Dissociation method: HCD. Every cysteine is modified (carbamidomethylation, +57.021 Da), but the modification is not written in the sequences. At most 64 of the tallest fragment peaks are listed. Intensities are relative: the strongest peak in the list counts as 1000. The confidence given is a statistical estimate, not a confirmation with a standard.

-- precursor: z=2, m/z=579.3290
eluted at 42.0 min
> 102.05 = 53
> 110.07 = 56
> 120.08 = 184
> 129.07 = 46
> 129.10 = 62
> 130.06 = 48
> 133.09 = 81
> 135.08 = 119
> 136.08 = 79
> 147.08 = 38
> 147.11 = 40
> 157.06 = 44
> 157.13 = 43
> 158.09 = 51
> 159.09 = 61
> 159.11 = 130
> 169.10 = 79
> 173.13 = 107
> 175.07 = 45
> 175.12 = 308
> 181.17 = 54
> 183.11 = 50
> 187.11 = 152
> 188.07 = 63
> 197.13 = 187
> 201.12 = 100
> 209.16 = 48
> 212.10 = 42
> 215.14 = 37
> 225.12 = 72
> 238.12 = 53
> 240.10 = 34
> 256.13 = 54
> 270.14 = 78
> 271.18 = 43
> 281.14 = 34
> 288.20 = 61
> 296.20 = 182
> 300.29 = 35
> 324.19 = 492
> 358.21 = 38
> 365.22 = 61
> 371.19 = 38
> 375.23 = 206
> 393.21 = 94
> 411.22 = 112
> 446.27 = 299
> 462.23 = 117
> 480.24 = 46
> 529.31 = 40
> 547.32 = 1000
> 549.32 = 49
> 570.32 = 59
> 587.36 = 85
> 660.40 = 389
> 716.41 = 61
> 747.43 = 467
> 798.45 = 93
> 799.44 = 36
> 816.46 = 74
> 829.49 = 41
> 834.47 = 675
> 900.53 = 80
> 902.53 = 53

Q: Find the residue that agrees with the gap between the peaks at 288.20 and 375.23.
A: Between the peaks lies a gap of 87.03, matching serine (S), for which the residue mass is 87.03.

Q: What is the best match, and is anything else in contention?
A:
* [-17.0265]-QIVSSITASLR, 99%

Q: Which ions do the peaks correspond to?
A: 547.32 y5; 834.47 y8; 324.19 b3; 747.43 y7; 660.40 y6; 175.12 y1; 446.27 y4; 375.23 y3; 197.13 a2; 296.20 a3; 187.11 internal VS; 159.11 internal VS-CO; 411.22 b4; 173.13 internal SI-CO; 201.12 internal SI; 393.21 b4-H2O; 169.10 internal VS-H2O; 816.46 y8-H2O; 225.12 b2; 365.22 y7-H2O²⁺; 288.20 y2; 158.09 y1-NH3; 183.11 internal SI-H2O; 480.24 b5-H2O; 175.07 internal SS; 157.06 internal SS-H2O; 271.18 y2-NH3; 529.31 y5-H2O; 358.21 y3-NH3; 147.08 internal SS-CO; 215.14 internal IT

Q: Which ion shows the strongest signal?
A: m/z: 547.32 | Ion: y5 | Description: the last 5 residues (TASLR), charge 1+